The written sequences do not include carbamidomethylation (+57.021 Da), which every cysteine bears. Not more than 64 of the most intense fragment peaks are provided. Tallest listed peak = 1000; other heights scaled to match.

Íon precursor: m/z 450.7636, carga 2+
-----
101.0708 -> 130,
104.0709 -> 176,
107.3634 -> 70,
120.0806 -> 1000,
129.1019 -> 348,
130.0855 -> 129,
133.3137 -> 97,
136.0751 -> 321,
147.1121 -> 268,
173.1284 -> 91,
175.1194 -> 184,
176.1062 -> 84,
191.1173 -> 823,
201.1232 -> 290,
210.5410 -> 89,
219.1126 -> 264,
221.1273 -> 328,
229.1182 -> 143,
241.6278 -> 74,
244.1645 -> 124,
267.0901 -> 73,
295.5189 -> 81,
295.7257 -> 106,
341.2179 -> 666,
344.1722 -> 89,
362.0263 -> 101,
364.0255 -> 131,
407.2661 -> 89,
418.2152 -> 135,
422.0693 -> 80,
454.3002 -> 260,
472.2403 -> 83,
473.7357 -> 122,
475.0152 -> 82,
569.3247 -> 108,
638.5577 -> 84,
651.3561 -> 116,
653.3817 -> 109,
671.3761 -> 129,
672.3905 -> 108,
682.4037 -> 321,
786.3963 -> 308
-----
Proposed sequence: AFLDLPPK
Reliability: near certain, 99%
PTMs: none | Calculated monoisotopic mass: 899.5117 Da | Error: +1.1 ppm | Share of listed intensity explained: 56% | Backbone bonds with an ion: 6 of 7 | Neutral mass: 899.513 Da
Fragment ions:
| m/z | ion |
|---|---|
| 147.1121 | y1 |
| 244.1645 | y2 |
| 341.2179 | y3 |
| 454.3002 | y4 |
| 569.3247 | y5 |
| 682.4037 | y6 |
| 219.1126 | b2 |
| 129.1019 | y1-H2O |
| 130.0855 | y1-NH3 |
| 191.1173 | a2 |
| 201.1232 | int. LD-CO |
| 229.1182 | int. LD |
| 120.0806 | immonium F |

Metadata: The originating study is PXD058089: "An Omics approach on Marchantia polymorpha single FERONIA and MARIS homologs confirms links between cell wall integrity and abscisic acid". Sampled organism(s): Marchantia polymorpha. Enzymatic digestion was performed using trypsin. How were the spectra acquired? On Q Exactive Plus, using HCD.